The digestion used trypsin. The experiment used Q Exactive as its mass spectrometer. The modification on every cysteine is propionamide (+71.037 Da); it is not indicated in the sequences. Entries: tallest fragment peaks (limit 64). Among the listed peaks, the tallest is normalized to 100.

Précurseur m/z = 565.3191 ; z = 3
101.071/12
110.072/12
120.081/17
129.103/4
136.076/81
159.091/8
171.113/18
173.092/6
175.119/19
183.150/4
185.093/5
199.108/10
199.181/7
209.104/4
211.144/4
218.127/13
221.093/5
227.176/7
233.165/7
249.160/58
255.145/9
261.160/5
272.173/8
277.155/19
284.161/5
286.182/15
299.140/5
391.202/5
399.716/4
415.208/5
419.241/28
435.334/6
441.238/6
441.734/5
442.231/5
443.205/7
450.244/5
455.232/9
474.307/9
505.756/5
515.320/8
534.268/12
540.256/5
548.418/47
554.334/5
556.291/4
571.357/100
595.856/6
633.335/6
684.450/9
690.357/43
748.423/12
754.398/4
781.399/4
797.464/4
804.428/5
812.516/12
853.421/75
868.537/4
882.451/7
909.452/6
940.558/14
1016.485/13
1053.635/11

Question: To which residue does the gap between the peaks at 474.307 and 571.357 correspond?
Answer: The step is 97.050; proline (P) has residue mass 97.053 and matches it.

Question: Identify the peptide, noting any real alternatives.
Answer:
#1 TPSFAHLQQIPSVIR (confidence 99%)

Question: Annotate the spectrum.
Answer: immonium Q at 101.071, immonium H at 110.072, immonium F at 120.081, a2 at 171.113, y1 at 175.119, b2 at 199.108, int(PSV) at 284.161, y5 2+ at 286.182, b8 2+ at 441.734, b8 2+ iso1 at 442.231, int(SFAH) at 443.205, int(AHLQ) at 450.244, y4 at 474.307, b9 2+ at 505.756, int(PSFAH) at 540.256, y5-NH3 at 554.334, y5 at 571.357, y10 2+ at 595.856, y6 at 684.450, y13 2+ at 748.423, b7 at 754.398, b8 at 882.451, y8 at 940.558, y9 at 1053.635

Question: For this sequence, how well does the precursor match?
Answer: Error in ppm: +2.6 (calculated m/z 565.3177).

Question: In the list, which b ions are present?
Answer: b2, b7, b8 and b9.

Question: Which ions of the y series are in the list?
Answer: y1, y4, y5, y6, y8, y9, y10 and y13.

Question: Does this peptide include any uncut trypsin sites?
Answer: The peptide contains none.